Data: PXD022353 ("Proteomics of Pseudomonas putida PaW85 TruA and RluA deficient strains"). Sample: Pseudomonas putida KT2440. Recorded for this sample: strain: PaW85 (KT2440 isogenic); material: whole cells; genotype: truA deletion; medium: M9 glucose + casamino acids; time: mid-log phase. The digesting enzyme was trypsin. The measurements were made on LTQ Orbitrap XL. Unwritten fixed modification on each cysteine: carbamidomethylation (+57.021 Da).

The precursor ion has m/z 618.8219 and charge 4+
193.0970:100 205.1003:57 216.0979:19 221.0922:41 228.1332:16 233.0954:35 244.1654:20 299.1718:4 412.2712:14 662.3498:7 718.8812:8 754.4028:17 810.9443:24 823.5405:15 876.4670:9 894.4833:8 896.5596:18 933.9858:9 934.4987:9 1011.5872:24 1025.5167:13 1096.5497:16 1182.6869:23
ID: GYASGAVDYMFKPFDPQILKPK
ID confidence: probable, 90%
Molecular formula: C117H174N26O31S | Matched intensity: 51% | Bond coverage: 5 of 21 | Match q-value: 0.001 | Source protein: Diguanylate cyclase (PP_4959, Q88D68) | Protein's organism: Pseudomonas putida | Neutral mass: 2471.258 Da
Peak identities: y2 (244.1654), y7 (823.5405), y7++ (412.2712), y10 (1182.6869), y15++ (933.9858), b2 (221.0922), a2 (193.0970), int. ASG (216.0979), int. GAV (228.1332)